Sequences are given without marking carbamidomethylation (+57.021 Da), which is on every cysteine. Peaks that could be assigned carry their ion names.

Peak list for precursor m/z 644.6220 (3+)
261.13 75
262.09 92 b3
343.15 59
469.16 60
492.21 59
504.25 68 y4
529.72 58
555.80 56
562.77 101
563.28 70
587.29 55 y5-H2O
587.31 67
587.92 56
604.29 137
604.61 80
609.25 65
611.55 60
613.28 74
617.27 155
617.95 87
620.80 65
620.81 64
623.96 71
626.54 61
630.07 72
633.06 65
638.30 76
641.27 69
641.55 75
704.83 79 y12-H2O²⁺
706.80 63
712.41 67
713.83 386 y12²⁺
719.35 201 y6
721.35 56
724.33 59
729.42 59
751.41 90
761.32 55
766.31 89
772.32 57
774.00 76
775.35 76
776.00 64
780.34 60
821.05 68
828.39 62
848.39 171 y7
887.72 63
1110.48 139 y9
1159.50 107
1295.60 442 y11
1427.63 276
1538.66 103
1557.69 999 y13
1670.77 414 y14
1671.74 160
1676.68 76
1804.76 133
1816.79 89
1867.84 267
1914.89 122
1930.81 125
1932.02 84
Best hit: GGM(+15.99)IMMGKDFENTYGHK [95%]
Modifications: oxidation on M3
Elemental formula: C82H126N22O26S3
Precursor error: +3.4 ppm
Intensity explained: 40%
Source protein: Serine hydroxymethyltransferase (glyA, A0A3M7TFI4)
Protein's organism: Chryseobacterium nematophagum
Order taken from the database: G1-M3, G7-K8, D9-F10, N12-T13, Y14-K17

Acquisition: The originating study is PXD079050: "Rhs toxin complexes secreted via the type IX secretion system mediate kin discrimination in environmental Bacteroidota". Organism of origin: Chryseobacterium nematophagum. Recorded for this sample: material: culture supernatant (secreted proteins); time: overnight culture; extract: TCA precipitation. Digestion protease: trypsin. Mass spectrometer used: timsTOF HT.